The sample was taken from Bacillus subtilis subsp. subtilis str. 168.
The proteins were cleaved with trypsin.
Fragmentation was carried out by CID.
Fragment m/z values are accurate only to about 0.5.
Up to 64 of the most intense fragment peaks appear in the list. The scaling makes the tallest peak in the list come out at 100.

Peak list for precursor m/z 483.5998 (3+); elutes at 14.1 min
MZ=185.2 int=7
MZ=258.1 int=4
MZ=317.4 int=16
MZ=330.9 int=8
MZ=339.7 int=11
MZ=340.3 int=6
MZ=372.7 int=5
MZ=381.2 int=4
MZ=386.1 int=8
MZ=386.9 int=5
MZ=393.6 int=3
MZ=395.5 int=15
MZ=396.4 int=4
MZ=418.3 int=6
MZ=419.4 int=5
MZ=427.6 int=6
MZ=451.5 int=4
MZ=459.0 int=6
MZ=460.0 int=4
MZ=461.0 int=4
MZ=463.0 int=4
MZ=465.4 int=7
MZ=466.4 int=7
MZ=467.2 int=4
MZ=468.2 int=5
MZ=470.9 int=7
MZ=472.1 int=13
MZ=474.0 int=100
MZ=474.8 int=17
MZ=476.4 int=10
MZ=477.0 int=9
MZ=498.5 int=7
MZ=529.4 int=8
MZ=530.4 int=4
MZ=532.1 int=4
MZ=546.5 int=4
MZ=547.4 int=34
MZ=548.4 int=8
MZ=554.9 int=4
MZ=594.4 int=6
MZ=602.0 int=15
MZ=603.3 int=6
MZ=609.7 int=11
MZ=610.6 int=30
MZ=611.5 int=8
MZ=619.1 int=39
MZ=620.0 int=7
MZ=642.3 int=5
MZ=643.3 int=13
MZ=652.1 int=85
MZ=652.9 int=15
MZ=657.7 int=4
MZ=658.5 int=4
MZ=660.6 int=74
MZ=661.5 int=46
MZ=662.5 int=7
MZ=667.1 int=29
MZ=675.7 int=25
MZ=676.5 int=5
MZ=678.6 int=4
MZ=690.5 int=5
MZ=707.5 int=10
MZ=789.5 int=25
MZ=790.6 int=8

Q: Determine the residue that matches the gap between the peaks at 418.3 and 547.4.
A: The observed gap, 129.1, agrees with the residue mass of glutamate (E), 129.0.

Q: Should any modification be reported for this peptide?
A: The answer is no.

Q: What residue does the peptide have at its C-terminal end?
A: Lysine [K].

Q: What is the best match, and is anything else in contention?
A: VIREYQIERDK (0.99)

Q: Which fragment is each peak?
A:
b10²⁺: 652.1
y5: 660.6
y9²⁺: 619.1
y4: 547.4
y10²⁺: 675.7
b6: 789.5
b6²⁺: 395.5
y7²⁺: 476.4
y5²⁺: 330.9
y4-H2O: 529.4
b6 isotope: 790.6
y4 isotope: 548.4
b4: 498.5
y3: 418.3
b9²⁺: 594.4

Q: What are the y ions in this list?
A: y3, y4, y5, y7, y9 and y10.

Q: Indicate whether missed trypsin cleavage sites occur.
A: 2 altogether: after R3 and R9.